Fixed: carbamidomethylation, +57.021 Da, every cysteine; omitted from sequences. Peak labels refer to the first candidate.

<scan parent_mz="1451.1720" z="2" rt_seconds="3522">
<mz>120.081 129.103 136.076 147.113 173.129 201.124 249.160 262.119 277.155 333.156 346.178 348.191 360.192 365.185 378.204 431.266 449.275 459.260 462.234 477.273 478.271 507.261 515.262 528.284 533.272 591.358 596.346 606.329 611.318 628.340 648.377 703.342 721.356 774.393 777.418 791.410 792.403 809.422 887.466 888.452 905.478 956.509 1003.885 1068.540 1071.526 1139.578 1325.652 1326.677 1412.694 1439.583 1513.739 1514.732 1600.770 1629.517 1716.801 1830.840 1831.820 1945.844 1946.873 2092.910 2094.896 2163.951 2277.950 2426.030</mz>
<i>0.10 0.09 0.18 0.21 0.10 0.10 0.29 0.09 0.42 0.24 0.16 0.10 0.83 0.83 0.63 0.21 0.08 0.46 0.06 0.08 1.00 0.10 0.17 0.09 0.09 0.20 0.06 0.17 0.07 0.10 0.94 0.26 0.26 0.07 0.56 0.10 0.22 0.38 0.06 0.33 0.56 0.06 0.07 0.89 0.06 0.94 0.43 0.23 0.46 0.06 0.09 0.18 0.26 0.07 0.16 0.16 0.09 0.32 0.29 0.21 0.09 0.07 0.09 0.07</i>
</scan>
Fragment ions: 147.113 y1 +K, 365.185 y3 +SM, 478.271 y4 +L, 591.358 y5 +I, 648.377 y6 +G, 777.418 y7 +E, 905.478 y8 +Q, 1068.540 y9 +Y, 1139.578 y10 +A, 1325.652 y11 +W, 1412.694 y12 +S, 1513.739 y13 +T, 1600.770 y14 +S, 1830.840 y16 +DD, 1945.844 y17 +D, 2092.910 y18 +F, 2163.951 y19 +A, 277.155 b2 +LY, 378.204 b3 +T, 477.273 b4 +V, 809.422 b7 +FNA, 1071.526 b9 +FD, 129.103 y1-18, 887.466 y8-18, 888.452 y8-17, 360.192 b3-18, 459.260 b4-18, 606.329 b5-18, 721.356 b6-17, 791.410 b7-18, 792.403 b7-17, 249.160 a2, 449.275 a4, 173.129 internal TV-28, 201.124 internal TV, 262.119 internal FN, 333.156 internal FNA, 348.191 internal TVF, 462.234 internal TVFN, 120.081 F immonium, 136.076 Y immonium
Top hit: LYTVFNAFDDDSTSWAYQEGILSMK, probability 0.99
Molecular formula: C132H189N29O43S
Calculated mass: 2900.3215 Da
Mass error: +2.7 ppm
Share of listed intensity explained: 83%
Cleavages seen: 20 of 24
Protein match: Raftlin-2 (RFTN2, Q52LD8)
Residues the ladder does not order: L1-Y2, F5-N6, S23-M24

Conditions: The sample originates from Homo sapiens. The proteins underwent trypsin digestion. Note that fragmentation was by HCD.